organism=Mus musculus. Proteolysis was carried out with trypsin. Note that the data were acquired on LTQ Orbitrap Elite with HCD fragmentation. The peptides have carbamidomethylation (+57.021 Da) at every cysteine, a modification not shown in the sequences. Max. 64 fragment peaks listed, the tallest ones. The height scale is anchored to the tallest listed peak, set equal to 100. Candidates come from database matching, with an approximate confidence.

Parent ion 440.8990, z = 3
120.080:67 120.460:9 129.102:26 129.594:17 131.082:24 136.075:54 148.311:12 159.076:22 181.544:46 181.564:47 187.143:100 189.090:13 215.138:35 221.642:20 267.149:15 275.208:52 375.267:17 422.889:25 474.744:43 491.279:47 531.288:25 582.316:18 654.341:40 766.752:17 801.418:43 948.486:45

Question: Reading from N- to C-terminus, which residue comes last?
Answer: Lysine, K.

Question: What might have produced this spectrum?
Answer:
1. GTTLFFYTDKK	firm, 99%

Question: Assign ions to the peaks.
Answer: F immonium at 120.080 | y1-H2O at 129.102 | y2-NH3^2 at 129.594 | a2 at 131.082 | Y immonium at 136.075 | b2 at 159.076 | internal TL-CO at 187.143 | internal TL at 215.138 | y2 at 275.208 | y7^2 at 474.744 | y4 at 491.279 | y8^2 at 531.288 | y5 at 654.341 | y6 at 801.418 | y7 at 948.486

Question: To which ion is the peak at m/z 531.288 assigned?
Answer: The ion y8^2 gives the peak at m/z 531.288; it corresponds to the last 8 residues (LFFYTDKK), charge 2+.

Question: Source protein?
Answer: Signal-transducing adaptor protein 1 (Stap1, Q9JM90), residues 51 to 61.

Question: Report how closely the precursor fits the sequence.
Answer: The calculated m/z equals 440.8993; accordingly, the error equals -0.7 ppm.